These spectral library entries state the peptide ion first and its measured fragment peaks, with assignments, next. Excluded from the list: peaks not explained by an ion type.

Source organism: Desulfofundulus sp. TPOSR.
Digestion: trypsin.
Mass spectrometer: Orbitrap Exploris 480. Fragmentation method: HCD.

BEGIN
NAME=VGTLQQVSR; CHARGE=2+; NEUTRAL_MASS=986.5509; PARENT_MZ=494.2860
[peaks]
	[617.339 100] y(5)
	[129.103 87] a(2)
	[888.496 74] y(8)
	[730.423 46] y(6)
	[489.281 45] y(4)
	[485.279 23] prec-H2O²⁺
	[831.474 21] y(7)
	[435.746 19] y(8)-H2O²⁺
	[262.152 17] y(2)
	[258.147 17] b(3)
	[600.314 16] y(5)-NH3
	[361.222 15] y(3)
	[157.098 13] b(2)
	[240.136 10] b(3)-H2O
	[599.331 10] y(5)-H2O
	[175.120 10] y(1)
	[870.486 10] y(8)-H2O
	[871.464 7] y(8)-NH3
END
Confidence: 0.99

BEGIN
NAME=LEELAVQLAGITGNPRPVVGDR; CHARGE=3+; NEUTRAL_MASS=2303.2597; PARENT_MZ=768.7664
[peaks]
	[825.462 100] y(16)²⁺
	[874.997 86] y(17)²⁺
	[910.516 79] y(18)²⁺
	[704.890 69] y(14)²⁺
	[761.432 57] y(15)²⁺
	[669.371 48] y(13)²⁺
	[243.135 40] b(2)
	[372.178 40] b(3)
	[1031.580 30] y(20)²⁺
	[215.140 27] a(2)
	[967.059 25] y(19)²⁺
	[816.950 20] y(16)-NH3²⁺
	[175.120 17] y(1)
	[584.320 15] y(11)²⁺
	[556.300 15] b(5)
	[443.215 13] EELA internal
	[485.261 10] b(4)
	[314.173 8] ELA internal
	[655.368 8] b(6)
	[816.459 7] y(16)-H2O²⁺
	[640.860 7] y(12)²⁺
	[354.169 6] b(3)-H2O
	[259.093 6] EE internal
	[528.303 6] a(5)
	[1096.099 5] y(21)²⁺
	[783.433 5] b(7)
	[533.790 5] y(10)²⁺
	[642.355 5] y(6)
	[457.268 4] a(4)
	[185.130 4] LA internal
	[902.006 4] y(18)-NH3²⁺
	[1150.603 4] y(11)-NH3
	[448.261 4] y(8)²⁺
	[197.130 3] PV internal
END
Confidence: 0.99